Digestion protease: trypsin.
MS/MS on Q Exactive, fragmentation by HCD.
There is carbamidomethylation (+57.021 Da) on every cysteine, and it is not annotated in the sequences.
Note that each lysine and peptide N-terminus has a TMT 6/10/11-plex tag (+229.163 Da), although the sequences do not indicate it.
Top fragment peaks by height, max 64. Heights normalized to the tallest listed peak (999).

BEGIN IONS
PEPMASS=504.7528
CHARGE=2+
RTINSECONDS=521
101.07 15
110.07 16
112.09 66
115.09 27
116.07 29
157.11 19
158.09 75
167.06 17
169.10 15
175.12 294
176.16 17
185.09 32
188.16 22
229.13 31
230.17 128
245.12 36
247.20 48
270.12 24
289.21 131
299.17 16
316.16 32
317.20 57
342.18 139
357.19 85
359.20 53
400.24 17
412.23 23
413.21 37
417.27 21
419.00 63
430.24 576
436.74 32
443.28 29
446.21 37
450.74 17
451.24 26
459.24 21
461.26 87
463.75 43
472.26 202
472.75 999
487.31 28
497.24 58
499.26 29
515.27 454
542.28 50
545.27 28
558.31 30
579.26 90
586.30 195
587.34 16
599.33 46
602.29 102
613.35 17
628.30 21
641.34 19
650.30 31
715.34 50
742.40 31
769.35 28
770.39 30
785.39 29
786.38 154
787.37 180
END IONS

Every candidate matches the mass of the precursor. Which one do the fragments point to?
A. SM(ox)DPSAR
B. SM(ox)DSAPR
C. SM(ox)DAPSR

Best fit: C

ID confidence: firm, 99%
Peaks accounted for:
175.12: y1
359.20: y3
430.24: y4
545.27: y5
317.20: b1
579.26: b3
650.30: b4
157.11: y1-H2O
158.09: y1-NH3
245.12: y2-NH3
342.18: y3-NH3
412.23: y4-H2O
413.21: y4-NH3
628.30: y6-CH4SO
400.24: b2-CH4SO
515.27: b3-CH4SO
586.30: b4-CH4SO
770.39: b6-CH4SO
289.21: a1
472.75: parent-CH4SO^2
112.09: Imm-R-NH3
230.17: tag ion